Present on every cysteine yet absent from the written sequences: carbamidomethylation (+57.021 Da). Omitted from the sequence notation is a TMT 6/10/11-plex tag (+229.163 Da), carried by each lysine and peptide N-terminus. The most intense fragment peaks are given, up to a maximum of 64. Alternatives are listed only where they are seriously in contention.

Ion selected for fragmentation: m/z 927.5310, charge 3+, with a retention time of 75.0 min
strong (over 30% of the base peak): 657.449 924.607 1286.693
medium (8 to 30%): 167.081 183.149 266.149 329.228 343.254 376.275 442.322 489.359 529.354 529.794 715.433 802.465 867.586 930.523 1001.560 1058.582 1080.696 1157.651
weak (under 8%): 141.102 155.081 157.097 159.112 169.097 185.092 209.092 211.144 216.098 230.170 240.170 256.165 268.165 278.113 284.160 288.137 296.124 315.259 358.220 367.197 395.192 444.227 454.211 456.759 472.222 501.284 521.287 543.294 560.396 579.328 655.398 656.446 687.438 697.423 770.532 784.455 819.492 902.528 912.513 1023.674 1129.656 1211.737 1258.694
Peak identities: 376.275 is y1 +K; 489.359 is y2 +I; 560.396 is y3 +A; 657.449 is y4 +P; 329.228 is y4^2+; 770.532 is y5 +I; 867.586 is y6 +P; 924.607 is y7 +G; 1023.674 is y8 +V; 1080.696 is y9 +G; 1211.737 is y10 +M; 343.254 is b1 +I; 442.322 is b2 +V; 529.354 is b3 +S; 715.433 is b4 +W; 802.465 is b5 +S; 930.523 is b6 +Q; 1001.560 is b7 +A; 1058.582 is b8 +G; 1157.651 is b9 +V; 1286.693 is b10 +E; 697.423 is b4-H2O; 784.455 is b5-H2O; 912.513 is b6-H2O; 315.259 is a1; 687.438 is a4; 902.528 is a6; 1129.656 is a9; 1258.694 is a10; 141.102 is int. PA-CO; 155.081 is int. GP; 157.097 is int. GV; 167.081 is int. PS-H2O; 169.097 is int. PA; 183.149 is int. PI-CO; 185.092 is int. PS; 211.144 is int. PI; 216.098 is int. SQ; 266.149 is int. PSV-H2O; 268.165 is int. GPI; 284.160 is int. PSV; 288.137 is int. VMG; 472.222 is int. PSVMG; 230.170 is whole tag
Leading candidate: IVSWSQAGVEPSVMGVGPIPAIK
Assignment confidence: 0.99
Mods: only the fixed ones; Chemical formula: C122[13C]8H212N28[15N]2O34S; Precursor mass error: -0.0 ppm; Residues whose order the peaks leave open: P11-V13

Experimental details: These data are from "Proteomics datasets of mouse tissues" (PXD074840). The material is from Mus musculus. Proteins were digested with trypsin. How were the spectra acquired? On Orbitrap Exploris 240, using HCD.